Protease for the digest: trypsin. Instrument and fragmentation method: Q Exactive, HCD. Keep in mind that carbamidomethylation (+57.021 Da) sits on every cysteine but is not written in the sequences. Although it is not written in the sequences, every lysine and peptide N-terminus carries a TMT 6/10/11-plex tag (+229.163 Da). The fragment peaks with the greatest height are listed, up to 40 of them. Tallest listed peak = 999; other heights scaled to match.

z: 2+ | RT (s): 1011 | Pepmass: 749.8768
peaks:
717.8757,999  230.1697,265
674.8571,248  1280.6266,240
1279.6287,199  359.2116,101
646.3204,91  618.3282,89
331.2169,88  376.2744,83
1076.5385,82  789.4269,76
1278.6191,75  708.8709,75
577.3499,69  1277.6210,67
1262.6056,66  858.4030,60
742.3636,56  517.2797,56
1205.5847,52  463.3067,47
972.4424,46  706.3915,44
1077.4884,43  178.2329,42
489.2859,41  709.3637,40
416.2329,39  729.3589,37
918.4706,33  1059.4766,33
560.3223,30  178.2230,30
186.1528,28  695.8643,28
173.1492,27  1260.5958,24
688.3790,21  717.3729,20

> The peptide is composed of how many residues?
The peptide has 9 residues.

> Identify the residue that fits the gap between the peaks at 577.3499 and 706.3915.
The match is glutamate (E): gap 129.0416, residue mass 129.0426.

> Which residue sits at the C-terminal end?
Lysine (K)

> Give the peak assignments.
376.27: y1; 463.31: y2; 577.35: y3; 706.39: y4; 359.21: b1; 416.23: b2; 517.28: b3; 646.32: b4; 560.32: y3-NH3; 688.38: y4-H2O; 789.43: y5-CH4SO; 918.47: y6-CH4SO; 1076.54: y8-CH4SO; 729.36: b5-CH4SO; 858.40: b6-CH4SO; 972.44: b7-CH4SO; 1059.48: b8-CH4SO; 331.22: a1; 489.29: a3; 618.33: a4; 717.88: parent-CH4SO++; 230.17: intact tag

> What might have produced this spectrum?
EGTEM(+15.99)ENSK (prob. 0.99)

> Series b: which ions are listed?
b1, b2, b3 and b4.

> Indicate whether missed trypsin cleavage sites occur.
No site was missed.